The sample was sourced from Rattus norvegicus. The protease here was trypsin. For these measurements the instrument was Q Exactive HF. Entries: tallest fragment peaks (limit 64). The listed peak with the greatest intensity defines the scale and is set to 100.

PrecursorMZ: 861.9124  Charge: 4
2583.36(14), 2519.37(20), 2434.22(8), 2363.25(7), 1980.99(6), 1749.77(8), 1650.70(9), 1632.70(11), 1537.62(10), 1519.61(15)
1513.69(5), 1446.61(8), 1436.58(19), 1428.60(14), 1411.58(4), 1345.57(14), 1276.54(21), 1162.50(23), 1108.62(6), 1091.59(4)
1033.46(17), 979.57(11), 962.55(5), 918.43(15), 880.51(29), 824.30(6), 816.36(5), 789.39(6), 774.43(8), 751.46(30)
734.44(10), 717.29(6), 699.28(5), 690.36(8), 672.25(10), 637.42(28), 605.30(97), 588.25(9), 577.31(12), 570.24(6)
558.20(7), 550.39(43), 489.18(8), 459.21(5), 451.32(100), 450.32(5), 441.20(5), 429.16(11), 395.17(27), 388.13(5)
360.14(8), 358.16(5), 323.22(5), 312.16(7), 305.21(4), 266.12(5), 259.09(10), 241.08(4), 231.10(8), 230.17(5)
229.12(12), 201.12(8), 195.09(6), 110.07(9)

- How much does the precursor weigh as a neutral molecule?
  It is 3443.620 Da, since (m/z − 1.00728) × 4 gives that value.

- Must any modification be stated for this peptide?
  Yes, record carbamidomethylation on C13 and a TMTpro tag on K28.

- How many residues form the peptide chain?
  28 residues in total.

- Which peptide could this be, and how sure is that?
    HGAEPLPSEDENC[Carbamidomethyl]TLVEVTEEEVENSVK[TMTpro] [very strong, 99%]

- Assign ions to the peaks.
  110.07: immonium H | 195.09: b2 | 201.12: int VT | 229.12: int VE | 231.10: int TE | 241.08: int EE-H2O | 259.09: int EE | 266.12: b3 | 305.21: cleaved tag | 358.16: int EEV | 360.14: int TEE | 388.13: int EEE | 395.17: b4 | 429.16: int PSED | 451.32: y1 | 459.21: int EVTE | 489.18: int TEEE | 550.39: y2 | 558.20: int PSEDE | 577.31: a6 | 605.30: b6 | 637.42: y3 | 672.25: int PSEDEN | 734.44: y4-NH3 | 751.46: y4 | 789.39: b8 | 880.51: y5 | 918.43: b9 | 962.55: y6-NH3 | 979.57: y6 | 1033.46: b10 | 1091.59: y7-NH3 | 1108.62: y7 | 1162.50: b11 | 1276.54: b12 | 1436.58: b13 | 1519.61: b14-H2O | 1537.62: b14 | 1632.70: b15-H2O | 1650.70: b15 | 1749.77: b16

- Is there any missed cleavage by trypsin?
  It has none.